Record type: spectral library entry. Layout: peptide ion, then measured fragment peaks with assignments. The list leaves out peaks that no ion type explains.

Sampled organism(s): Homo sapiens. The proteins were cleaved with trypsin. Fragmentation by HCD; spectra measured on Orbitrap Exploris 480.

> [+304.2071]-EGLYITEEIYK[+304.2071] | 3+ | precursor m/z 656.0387
136.076 / 53 <immonium Y>
197.128 / 16 <int(IT-H2O)>
203.102 / 8 <int(TE-CO)>
213.087 / 7 <int(TE-H2O)>
215.138 / 9 <int(IT)>
225.123 / 2 <int(EI-H2O)>
231.097 / 18 <int(TE)>
241.081 / 6 <int(EE-H2O)>
243.134 / 2 <int(EI)>
259.092 / 7 <int(EE)>
305.214 / 10 <whole tag>
342.129 / 3 <int(TEE-H2O)>
360.140 / 12 <int(TEE)>
434.256 / 5 <b(1)>
451.319 / 56 <y(1)>
491.279 / 16 <b(2)>
576.367 / 8 <a(3)>
604.361 / 63 <b(3)>
614.382 / 75 <y(2)>
727.467 / 12 <y(3)>
739.430 / 7 <a(4)>
767.425 / 100 <b(4)>
852.513 / 4 <a(5)>
856.509 / 6 <y(4)>
880.508 / 34 <b(5)>
963.547 / 11 <b(6)-H2O>
981.557 / 6 <b(6)>
985.550 / 4 <y(5)>
1110.597 / 6 <b(7)>
1239.638 / 11 <b(8)>
Confidence: 0.99